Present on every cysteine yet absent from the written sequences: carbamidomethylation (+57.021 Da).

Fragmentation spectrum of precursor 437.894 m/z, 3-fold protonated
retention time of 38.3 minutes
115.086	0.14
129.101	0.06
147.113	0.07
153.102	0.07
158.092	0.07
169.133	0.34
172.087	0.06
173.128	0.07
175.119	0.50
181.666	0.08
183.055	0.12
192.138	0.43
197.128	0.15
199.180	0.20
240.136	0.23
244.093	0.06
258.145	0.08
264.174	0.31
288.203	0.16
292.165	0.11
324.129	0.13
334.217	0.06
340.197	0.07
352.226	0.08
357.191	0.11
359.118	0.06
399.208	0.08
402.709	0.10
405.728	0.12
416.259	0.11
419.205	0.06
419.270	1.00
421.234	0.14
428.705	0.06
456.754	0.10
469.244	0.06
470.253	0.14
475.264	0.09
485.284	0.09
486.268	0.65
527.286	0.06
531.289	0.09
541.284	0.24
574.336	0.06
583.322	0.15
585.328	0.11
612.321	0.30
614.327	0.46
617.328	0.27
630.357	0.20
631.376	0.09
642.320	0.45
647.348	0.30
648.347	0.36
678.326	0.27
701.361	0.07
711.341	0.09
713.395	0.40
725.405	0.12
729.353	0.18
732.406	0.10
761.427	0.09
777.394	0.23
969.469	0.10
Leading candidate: RAELGDSPPVDR
P(correct): 99%
PTMs: none | Calculated mass: 1310.6579 Da | Share of listed intensity explained: 26% | Bonds covered: 6 of 11 | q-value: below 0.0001 | Source protein: Possible phosphotransferase (Rv3817, O07806) | Position in protein: 150-161 | Neutral mass: 1310.660 Da | Residues the ladder does not order: R1-E3, L4-G5, P9-D11
Assigned peaks:
| m/z | ion |
|---|---|
| 158.092 | y1-NH3 |
| 175.119 | y1 |
| 292.165 | y5^2 |
| 357.191 | b3 |
| 469.244 | y4-NH3 |
| 486.268 | y4 |
| 527.286 | b5 |
| 583.322 | y5 |
| 614.327 | a6 |
| 642.320 | b6 |
| 701.361 | a7 |
| 711.341 | b7-H2O |
| 729.353 | b7 |

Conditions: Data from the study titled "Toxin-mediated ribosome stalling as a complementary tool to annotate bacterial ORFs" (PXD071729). The sample under study is from Mycobacterium tuberculosis H37Rv. The sample was digested using trypsin. The measurements were made on Orbitrap Eclipse.